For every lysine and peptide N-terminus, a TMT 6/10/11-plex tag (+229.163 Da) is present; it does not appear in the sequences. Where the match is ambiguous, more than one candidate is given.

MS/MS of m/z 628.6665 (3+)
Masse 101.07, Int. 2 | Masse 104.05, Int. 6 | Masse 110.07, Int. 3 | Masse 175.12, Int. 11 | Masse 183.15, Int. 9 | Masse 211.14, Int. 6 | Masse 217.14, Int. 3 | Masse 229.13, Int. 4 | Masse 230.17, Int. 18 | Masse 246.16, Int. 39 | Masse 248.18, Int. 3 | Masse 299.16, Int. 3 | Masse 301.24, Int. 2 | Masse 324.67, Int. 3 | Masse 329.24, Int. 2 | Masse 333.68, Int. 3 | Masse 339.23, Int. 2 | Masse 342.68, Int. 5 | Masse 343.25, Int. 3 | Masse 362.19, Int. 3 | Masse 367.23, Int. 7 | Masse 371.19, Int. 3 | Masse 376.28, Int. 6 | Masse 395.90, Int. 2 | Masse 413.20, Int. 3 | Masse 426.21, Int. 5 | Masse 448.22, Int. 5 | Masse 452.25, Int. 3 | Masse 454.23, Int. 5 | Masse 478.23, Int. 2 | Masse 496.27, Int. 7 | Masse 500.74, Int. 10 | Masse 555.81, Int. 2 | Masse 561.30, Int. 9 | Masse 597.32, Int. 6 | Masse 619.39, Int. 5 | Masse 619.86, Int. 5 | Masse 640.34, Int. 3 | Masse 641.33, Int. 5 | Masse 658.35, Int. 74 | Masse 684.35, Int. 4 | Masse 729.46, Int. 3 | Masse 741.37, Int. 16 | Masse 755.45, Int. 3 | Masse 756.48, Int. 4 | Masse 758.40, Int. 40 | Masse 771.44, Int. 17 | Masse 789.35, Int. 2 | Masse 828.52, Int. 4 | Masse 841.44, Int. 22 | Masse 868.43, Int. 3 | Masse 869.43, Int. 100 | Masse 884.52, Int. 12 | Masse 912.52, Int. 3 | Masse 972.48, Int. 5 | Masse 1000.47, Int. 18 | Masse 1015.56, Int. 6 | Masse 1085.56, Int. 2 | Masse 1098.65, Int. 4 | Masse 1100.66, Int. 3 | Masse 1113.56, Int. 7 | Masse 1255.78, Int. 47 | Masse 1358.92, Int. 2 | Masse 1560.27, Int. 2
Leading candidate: HETSGQMLLPLSDAR - 0.99
Elemental formula: C77[13C]4H135N22[15N]O26S
Mass error: +0.2 ppm
Intensity explained: 74%
Species: Canis lupus
Precursor neutral mass: 1882.978 Da
Residues whose order the peaks leave open: S12-D13
Ions assigned: [(869.43, "b6"), (658.35, "y6"), (246.16, "y2"), (841.44, "a6"), (1000.47, "b7"), (230.17, "whole tag"), (771.44, "y7"), (741.37, "b5"), (884.52, "y8"), (175.12, "y1"), (500.74, "b7(2+)"), (561.30, "y5"), (183.15, "int(LP-CO)"), (496.27, "b2"), (367.23, "b1"), (1113.56, "b8"), (1015.56, "y9"), (104.05, "immonium M"), (211.14, "int(LP)"), (597.32, "b3"), (641.33, "y6-NH3"), (426.21, "b6-H2O(2+)"), (972.48, "a7"), (448.22, "y4"), (342.68, "b4(2+)"), (684.35, "b4"), (229.13, "y2-NH3"), (362.19, "b5-H2O(2+)"), (640.34, "y6-H2O"), (299.16, "b3(2+)"), (371.19, "b5(2+)"), (110.07, "immonium H"), (413.20, "int(PLSD)"), (333.68, "b4-H2O(2+)"), (1085.56, "a8"), (339.23, "a1"), (101.07, "immonium Q")]

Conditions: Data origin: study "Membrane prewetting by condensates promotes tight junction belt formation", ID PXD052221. In terms of species, the sample is from Canis lupus familiaris. Sample conditions: strain: MDCK-II. Protease used: trypsin. Acquisition instrument: Orbitrap Fusion Lumos.